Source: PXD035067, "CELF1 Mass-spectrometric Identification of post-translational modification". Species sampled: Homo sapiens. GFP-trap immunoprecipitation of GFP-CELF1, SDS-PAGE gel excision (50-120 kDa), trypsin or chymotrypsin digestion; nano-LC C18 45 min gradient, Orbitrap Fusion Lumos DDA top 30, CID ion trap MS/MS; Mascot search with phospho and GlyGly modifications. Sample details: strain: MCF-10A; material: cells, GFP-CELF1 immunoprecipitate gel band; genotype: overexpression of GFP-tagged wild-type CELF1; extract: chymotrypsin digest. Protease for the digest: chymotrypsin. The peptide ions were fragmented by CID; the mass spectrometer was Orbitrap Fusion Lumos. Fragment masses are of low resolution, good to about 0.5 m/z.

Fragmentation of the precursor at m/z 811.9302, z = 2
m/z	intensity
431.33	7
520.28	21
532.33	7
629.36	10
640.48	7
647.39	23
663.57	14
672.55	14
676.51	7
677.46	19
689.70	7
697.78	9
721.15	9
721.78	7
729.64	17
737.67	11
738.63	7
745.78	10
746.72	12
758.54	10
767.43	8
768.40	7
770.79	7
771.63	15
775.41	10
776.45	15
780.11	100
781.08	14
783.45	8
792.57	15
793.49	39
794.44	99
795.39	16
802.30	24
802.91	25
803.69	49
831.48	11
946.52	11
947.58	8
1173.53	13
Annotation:
m/z 677.46: y6
m/z 792.57: y7 +N[Deamidated]
m/z 831.48: b7
m/z 946.52: b8 +N[Deamidated]
m/z 672.55: b12²⁺
m/z 729.64: b13²⁺ +N
m/z 775.41: y7-NH3
m/z 802.91: precursor-H2O²⁺
m/z 947.58: b8 13C
Sequences that fit:
- IM[Oxidation]ADKQKN[Deamidated]GIKVNF, 40%
- other, 60%